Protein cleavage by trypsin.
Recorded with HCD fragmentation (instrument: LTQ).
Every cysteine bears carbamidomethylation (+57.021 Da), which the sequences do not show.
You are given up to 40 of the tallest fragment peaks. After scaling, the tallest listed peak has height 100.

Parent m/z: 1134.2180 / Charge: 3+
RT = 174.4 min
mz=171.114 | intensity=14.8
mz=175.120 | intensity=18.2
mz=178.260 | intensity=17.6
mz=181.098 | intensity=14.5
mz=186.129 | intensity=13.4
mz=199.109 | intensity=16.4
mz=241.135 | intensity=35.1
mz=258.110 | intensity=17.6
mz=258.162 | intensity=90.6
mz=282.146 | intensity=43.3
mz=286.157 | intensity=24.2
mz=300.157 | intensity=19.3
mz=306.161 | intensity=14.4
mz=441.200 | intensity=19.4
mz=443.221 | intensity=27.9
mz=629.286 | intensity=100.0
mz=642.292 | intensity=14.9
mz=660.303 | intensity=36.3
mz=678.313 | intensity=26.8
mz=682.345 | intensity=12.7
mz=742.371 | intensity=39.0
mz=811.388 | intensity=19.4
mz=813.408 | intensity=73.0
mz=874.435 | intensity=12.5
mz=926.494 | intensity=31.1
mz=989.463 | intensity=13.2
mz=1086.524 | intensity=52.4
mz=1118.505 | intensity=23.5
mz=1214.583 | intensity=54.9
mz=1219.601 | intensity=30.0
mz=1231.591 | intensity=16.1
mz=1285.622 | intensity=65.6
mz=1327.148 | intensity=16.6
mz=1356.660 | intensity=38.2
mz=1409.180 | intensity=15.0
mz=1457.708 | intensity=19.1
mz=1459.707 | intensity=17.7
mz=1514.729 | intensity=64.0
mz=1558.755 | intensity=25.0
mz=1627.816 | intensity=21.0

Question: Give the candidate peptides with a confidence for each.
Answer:
#1 WVPTTYGGTPVDEIQELGTAAQCIAIGEHMR (prob. 99%)

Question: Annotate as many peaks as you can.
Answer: y5 = 629.286, a2 = 258.162, y7 = 813.408, y11 = 1285.622, y14 = 1514.729, y10 = 1214.583, y9 = 1086.524, int PTT-H2O = 282.146, y6 = 742.371, y12 = 1356.660, y8 = 926.494, y22++ = 1219.601, y3 = 443.221, b2 = 286.157, y15 = 1627.816, int PVDE = 441.200, int PTT = 300.157, y13 = 1457.708, y1 = 175.120, int QE = 258.110, y25++ = 1327.148, int PT = 199.109, int LG = 171.114, int PT-H2O = 181.098, y2 = 306.161, int PVDEIQ = 682.345

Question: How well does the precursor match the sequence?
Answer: Since the calculated m/z is 1134.2149, the error works out to +2.8 ppm.

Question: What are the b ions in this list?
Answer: b2.

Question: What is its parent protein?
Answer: Nitrogenase iron-molybdenum cofactor biosynthesis protein NifN (RHE_PD00198, Q8KL97), residues 217 to 247.